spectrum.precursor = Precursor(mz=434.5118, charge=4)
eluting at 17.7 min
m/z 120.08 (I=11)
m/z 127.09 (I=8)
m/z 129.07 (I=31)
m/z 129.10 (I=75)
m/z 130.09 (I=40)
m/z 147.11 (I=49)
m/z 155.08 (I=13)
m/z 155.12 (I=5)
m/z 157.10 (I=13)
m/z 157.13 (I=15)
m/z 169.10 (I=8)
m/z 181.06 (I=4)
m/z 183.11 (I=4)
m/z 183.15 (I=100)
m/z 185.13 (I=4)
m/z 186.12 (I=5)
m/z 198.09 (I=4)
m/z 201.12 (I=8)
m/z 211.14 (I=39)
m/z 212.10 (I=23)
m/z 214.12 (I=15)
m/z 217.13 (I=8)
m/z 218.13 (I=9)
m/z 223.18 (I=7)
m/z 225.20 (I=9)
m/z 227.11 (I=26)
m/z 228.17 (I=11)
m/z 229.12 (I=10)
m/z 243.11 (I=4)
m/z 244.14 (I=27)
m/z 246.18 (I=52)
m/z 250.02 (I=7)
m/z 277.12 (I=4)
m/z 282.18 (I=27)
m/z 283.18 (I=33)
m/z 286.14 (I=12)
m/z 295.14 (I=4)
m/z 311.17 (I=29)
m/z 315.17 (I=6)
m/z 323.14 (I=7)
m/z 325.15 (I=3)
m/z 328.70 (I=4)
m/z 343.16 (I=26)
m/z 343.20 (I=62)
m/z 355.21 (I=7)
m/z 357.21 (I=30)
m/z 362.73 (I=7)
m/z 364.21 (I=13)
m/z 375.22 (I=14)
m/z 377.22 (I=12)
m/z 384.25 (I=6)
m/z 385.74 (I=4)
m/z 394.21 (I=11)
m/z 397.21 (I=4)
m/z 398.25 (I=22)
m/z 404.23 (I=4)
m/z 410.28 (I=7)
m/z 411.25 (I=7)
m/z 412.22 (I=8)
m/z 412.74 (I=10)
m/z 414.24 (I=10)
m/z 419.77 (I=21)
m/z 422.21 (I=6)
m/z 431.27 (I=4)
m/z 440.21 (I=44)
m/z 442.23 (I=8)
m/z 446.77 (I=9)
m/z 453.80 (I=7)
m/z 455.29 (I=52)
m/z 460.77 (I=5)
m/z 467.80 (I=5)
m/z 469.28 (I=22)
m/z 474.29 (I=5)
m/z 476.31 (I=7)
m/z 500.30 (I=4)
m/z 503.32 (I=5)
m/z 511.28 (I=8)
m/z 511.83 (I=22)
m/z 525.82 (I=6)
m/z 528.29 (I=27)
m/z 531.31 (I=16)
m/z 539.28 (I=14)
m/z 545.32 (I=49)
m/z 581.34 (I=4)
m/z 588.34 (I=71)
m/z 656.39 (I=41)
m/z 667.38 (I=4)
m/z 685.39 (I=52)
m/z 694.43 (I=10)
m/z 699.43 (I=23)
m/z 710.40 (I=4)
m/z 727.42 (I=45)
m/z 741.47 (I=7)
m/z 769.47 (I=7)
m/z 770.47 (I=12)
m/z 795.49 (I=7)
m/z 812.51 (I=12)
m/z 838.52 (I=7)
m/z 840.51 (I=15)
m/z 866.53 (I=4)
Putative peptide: SRIGNKPIAIPGGVEVK
Reliability: 0.99
Next best: none
Intensity explained: 51% | Bonds covered: 13 of 16 | From protein: Large ribosomal subunit protein uL6 (rplF, A0A0K2G9V7)
Assigned peaks:
129.10: y1-H2O+
130.09: y1-NH3+
147.11: y1+
212.10: internal PGG
214.12: internal GGV
227.11: b2-NH3+
228.17: y2-H2O+
244.14: b2+
246.18: y2+
282.18: internal PIA
286.14: internal GVE
311.17: internal PGGV
328.70: b6++
343.16: internal GGVE
343.20: y7++
357.21: y3-H2O+
375.22: y3+
377.22: b7++
410.28: internal KPIA
440.21: internal PGGVE
460.77: b9-NH3++
469.28: b9++
474.29: y4+
500.30: a5+
525.82: b10++
528.29: b5+
531.31: y5+
539.28: internal PGGVEV
588.34: y6+
656.39: b6+
667.38: y7-H2O+
685.39: y7+
838.52: a8+
866.53: b8+

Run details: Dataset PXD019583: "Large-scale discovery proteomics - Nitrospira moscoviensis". The sample originates from Nitrospira moscoviensis. The sample: strain: M-1; genome: NZ_CP011801.1; material: cells; medium: NOB mineral salts medium with nitrite; setting: membrane bioreactor, steady state; extract: membrane protein fraction (DDM solubilised). The proteins had been digested by trypsin. Acquisition was done on Q Exactive.